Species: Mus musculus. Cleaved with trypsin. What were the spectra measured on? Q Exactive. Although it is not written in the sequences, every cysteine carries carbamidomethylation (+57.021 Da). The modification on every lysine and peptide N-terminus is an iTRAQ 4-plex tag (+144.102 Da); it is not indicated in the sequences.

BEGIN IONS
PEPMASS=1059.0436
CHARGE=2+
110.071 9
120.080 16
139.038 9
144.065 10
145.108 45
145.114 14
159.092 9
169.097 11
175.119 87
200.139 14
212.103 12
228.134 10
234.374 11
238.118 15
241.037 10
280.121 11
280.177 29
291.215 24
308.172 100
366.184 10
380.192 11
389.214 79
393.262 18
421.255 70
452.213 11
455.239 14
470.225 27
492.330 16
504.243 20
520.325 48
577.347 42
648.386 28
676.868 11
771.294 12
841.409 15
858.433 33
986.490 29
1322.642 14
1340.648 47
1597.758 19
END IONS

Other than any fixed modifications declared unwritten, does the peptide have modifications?
The answer is no.

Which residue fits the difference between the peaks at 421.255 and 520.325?
Subtraction gives 99.070, which matches the residue mass of valine (V) (99.068).

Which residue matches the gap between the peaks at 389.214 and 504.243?
Gap: 115.029 | Match: aspartate (D) | Residue mass: 115.027

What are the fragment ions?
y1 +R = 175.119; y3 +VD = 389.214; y4 +D = 504.243; y8 = 858.433; y10 +GA = 986.490; y13 +PAW = 1340.648; y16 +GAE = 1597.758; b1 +Y = 308.172; b2 +L = 421.255; b3 +V = 520.325; b4 +G = 577.347; b5 +A = 648.386; y8-NH3 = 841.409; y13-H2O = 1322.642; a1 = 280.177; a2 = 393.262; a3 = 492.330; internal PA = 169.097; internal VGA = 228.134; internal PGTVD = 470.225; imm W = 159.092; tag ion = 145.108

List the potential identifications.
YLVGAEPAWGAPGTVDVDR
Match probability: 99%

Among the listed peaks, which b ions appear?
b1, b2, b3, b4 and b5.

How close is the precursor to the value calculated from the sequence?
From the calculated m/z, 1059.0428, an error of +0.7 ppm follows.

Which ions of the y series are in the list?
y1, y3, y4, y8, y10, y13 and y16.